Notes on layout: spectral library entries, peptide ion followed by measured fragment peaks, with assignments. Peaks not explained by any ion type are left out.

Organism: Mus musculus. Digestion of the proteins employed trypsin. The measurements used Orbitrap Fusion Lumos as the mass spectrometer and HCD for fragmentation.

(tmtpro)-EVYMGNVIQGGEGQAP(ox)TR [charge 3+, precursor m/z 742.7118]
696.390   100% <b3>; 998.492   88% <b6>; 533.327   43% <b2>; 884.452   33% <b5>; 888.418   30% <y9>; 1016.476   29% <y10>
827.431   28% <b4>; 1097.564   24% <b7>; 434.257   21% <b1>; 1129.562   20% <y11>; 104.053   19% <imm. M>; 356.193   19% <internal IQGG>
175.119   13% <y1>; 136.076   13% <imm. Y>; 1111.550   12% <y11-H2O>; 303.112   12% <internal MGN>; 970.499   11% <a6>; 870.407   11% <y9-H2O>
645.332   11% <y6>; 831.395   8% <y8>; 668.395   7% <a3>; 187.071   7% <internal GE>; 172.072   7% <internal GN>; 499.736   6% <y10-H2O++>
505.332   6% <a2>
Conf.: 98%

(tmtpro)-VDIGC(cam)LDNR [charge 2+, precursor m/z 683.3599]
289.162   100% <y2>; 847.410   55% <y7>; 519.311   27% <b2>; 1077.559   20% <b7>; 305.214   18% <whole tag>; 175.119   17% <y1>
272.135   16% <y2-NH3>; 404.283   15% <b1>; 962.435   11% <y8>; 849.447   11% <b5>; 689.415   10% <b4>; 632.395   7% <b3>
Conf.: 99%